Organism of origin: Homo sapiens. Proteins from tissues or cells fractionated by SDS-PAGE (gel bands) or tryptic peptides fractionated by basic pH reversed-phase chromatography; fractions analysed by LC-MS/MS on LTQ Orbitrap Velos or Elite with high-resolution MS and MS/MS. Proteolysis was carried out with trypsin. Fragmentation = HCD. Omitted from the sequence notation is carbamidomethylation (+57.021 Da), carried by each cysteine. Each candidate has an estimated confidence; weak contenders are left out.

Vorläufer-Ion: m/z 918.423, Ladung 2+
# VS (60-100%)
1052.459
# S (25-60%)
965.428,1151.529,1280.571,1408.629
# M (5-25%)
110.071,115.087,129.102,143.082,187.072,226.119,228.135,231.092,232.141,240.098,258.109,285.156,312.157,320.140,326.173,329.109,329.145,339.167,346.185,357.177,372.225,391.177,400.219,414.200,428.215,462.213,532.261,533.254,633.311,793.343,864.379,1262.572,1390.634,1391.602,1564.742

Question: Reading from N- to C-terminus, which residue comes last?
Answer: The residue is arginine (R).

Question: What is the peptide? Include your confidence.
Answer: AAEGVQEVSTACTWNGR 99%

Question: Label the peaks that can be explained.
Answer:
- a_2, 115.087
- b_2, 143.082
- int EG, 187.072
- int VQ, 228.135
- y_2, 232.141
- int QE-18, 240.098
- int QE, 258.109
- int GVQ, 285.156
- b_4, 329.145
- int VQE-18, 339.167
- y_3, 346.185
- int VQE, 357.177
- a_5, 400.219
- int EGVQ, 414.200
- b_5, 428.215
- y_4, 532.261
- y_5, 633.311
- y_6, 793.343
- y_7, 864.379
- y_8, 965.428
- y_9, 1052.459
- y_10, 1151.529
- y_11, 1280.571
- y_12-17, 1391.602
- y_12, 1408.629